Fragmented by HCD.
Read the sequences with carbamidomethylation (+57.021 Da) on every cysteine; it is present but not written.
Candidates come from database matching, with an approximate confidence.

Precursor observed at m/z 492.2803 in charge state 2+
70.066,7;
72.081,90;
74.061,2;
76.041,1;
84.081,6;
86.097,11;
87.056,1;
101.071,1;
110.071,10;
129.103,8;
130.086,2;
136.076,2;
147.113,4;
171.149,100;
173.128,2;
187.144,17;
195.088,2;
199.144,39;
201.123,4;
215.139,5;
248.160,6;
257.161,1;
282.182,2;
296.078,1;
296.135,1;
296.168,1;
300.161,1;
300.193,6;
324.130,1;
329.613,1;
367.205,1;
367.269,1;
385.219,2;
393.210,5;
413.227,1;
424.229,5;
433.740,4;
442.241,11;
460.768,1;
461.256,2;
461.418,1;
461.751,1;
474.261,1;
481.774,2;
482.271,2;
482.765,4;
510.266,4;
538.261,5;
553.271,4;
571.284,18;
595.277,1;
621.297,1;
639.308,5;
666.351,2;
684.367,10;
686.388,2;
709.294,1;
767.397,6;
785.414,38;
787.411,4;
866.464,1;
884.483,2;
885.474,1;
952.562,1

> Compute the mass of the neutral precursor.
Subtract 1.00728 from the m/z and multiply the result by 2: 982.546 Da.

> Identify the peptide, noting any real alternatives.
VVTLEGHTK
Chance of being right: 0.99

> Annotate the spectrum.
[(72.081, "imm V"), (74.061, "imm T"), (84.081, "imm K-NH3"), (86.097, "imm L/I"), (110.071, "imm H"), (129.103, "y1-H2O"), (130.086, "y1-NH3"), (147.113, "y1"), (171.149, "a2"), (173.128, "VT-CO internal"), (187.144, "TL-CO internal"), (195.088, "GH internal"), (199.144, "b2"), (201.123, "VT internal"), (215.139, "TL internal"), (248.160, "y2"), (282.182, "b3-H2O"), (296.135, "GHT internal"), (300.193, "b3"), (324.130, "EGH internal"), (367.205, "y3-H2O"), (385.219, "y3"), (393.210, "y7++"), (424.229, "y4-H2O"), (433.740, "y8-H2O++"), (442.241, "y4"), (553.271, "y5-H2O"), (571.284, "y5"), (666.351, "y6-H2O"), (684.367, "y6"), (767.397, "y7-H2O"), (785.414, "y7"), (884.483, "y8")]

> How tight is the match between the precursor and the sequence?
Error in ppm: +1.3 (calculated m/z 492.2796).